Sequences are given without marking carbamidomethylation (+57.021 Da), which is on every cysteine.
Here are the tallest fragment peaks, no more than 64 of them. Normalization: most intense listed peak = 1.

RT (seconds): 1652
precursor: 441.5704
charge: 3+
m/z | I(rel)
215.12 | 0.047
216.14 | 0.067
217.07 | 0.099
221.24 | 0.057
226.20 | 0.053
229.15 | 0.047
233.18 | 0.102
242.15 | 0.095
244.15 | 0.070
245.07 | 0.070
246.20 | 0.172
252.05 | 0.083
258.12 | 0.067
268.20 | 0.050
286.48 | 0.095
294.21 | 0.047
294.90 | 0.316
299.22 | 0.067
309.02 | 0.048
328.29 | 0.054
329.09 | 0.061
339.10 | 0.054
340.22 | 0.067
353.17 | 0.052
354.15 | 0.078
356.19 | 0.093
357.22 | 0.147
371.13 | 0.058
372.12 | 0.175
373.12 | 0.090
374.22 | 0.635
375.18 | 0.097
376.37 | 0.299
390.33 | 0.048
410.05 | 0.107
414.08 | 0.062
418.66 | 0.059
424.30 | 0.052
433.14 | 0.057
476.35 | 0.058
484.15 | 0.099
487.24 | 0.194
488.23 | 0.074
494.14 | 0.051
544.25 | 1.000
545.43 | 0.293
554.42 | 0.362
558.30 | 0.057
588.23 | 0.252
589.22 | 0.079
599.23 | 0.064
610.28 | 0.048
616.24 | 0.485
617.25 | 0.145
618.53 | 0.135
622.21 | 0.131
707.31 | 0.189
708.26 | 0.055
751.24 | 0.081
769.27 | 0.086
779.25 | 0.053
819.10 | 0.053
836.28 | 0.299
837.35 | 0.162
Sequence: SQRPFYGIQAR
P(correct): 99%
Modified residues: none
Molecular formula: C59H91N19O16
Theoretical neutral mass: 1321.6891 Da
Matched intensity: 57%
Precursor neutral mass: 1321.689 Da
Stretches of unproven order: P4-F5, A10-R11
Assigned peaks:
544.25  y5
374.22  y3
616.24  b5
554.42  y9^2
836.28  b7
545.43  y5 isotope
487.24  y4
707.31  y6
372.12  b3
246.20  y2
837.35  b7 isotope
617.25  b5 isotope
618.53  y10^2
375.18  y3 isotope
356.19  y3-H2O
488.23  y4 isotope
216.14  b2
599.23  b5-NH3
476.35  y8^2
708.26  y6 isotope
779.25  b6
390.33  b6^2

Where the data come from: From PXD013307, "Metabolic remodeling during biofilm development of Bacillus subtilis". Sample: Bacillus subtilis subsp. subtilis NCIB 3610 = ATCC 6051 = DSM 10. Experimental condition: strain: NCIB 3610; material: pellicle biofilm cells; time: 28 h. For digestion, trypsin was used. Which fragmentation method? HCD. Low-resolution MS/MS; allow 0.5 m/z on fragment masses.